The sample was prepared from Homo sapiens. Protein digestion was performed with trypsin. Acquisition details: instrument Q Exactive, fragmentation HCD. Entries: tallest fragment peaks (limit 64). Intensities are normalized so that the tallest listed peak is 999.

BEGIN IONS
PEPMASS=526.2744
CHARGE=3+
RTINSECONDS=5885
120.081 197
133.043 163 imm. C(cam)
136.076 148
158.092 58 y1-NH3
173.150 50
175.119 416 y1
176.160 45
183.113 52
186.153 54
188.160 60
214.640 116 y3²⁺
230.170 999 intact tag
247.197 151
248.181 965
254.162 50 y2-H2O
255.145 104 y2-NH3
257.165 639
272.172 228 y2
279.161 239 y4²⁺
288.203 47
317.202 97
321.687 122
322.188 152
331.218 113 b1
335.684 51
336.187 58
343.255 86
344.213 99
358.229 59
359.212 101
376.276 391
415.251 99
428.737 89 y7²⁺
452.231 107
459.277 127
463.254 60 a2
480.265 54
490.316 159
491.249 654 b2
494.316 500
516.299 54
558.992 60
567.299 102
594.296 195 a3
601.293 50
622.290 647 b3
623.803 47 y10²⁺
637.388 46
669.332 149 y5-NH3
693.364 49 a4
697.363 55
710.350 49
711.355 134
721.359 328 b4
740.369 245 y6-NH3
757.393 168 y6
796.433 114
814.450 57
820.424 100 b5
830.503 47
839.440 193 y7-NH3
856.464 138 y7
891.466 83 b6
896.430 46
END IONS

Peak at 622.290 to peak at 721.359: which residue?
Measured gap 99.069 versus residue mass 99.068: a match to valine (V).

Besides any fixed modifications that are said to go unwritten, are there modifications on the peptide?
Yes, it has a TMT 6/10/11-plex tag on the N-terminus and carbamidomethylation on C2.

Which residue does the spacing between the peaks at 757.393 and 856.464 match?
The separation is 99.071, consistent with valine (V) at residue mass 99.068.

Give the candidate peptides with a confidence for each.
[TMT6plex]-TC[Carbamidomethyl]MVVAEERPR (99%)

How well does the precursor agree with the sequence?
Theoretical m/z = 526.2761, thus error = -3.2 ppm.

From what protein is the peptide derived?
Disco-interacting protein 2 homolog A (DIP2A, Q14689), residues 1277 to 1287.